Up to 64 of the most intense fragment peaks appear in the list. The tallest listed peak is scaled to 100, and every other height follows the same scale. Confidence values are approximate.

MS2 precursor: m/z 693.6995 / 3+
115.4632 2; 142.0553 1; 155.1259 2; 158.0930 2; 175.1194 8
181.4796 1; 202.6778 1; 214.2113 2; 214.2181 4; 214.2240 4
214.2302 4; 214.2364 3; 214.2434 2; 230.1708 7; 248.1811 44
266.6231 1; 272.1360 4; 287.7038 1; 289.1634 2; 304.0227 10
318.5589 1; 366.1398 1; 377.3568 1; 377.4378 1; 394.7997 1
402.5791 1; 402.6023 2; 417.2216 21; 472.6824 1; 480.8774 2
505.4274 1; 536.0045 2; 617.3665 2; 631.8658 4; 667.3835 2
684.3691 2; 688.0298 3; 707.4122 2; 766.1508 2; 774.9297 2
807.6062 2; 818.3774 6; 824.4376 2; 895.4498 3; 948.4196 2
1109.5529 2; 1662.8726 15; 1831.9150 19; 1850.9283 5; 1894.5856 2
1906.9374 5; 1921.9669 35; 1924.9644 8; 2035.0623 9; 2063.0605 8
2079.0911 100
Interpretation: [TMT6plex]-TSK[TMT6plex]QTQEATNDQNR
Conf.: 90%
Molecular formula: C78[13C]8H145N25[15N]2O32
Calculated monoisotopic mass: 2078.0758 Da
Precursor mass error: +0.4 ppm
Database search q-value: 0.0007
Protein: Cornulin (CRNN, Q9UBG3)
Organism: Homo sapiens
Residues the ladder does not order: T1-E7, A8-D11
Assigned peaks:
158.0930  y1-NH3
175.1194  y1
230.1708  intact tag
272.1360  y2-NH3
289.1634  y2
417.2216  y3
688.0298  p-NH3^3
818.3774  y7
1662.8726  b11
2079.0911  p

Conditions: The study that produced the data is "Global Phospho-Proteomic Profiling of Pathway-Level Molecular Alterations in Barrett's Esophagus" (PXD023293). Sample from Homo sapiens. Proteolytic enzyme: trypsin. Recorded on Q Exactive HF-X. Fragment peaks have been charge-reduced to 1+ wherever their charge could be determined.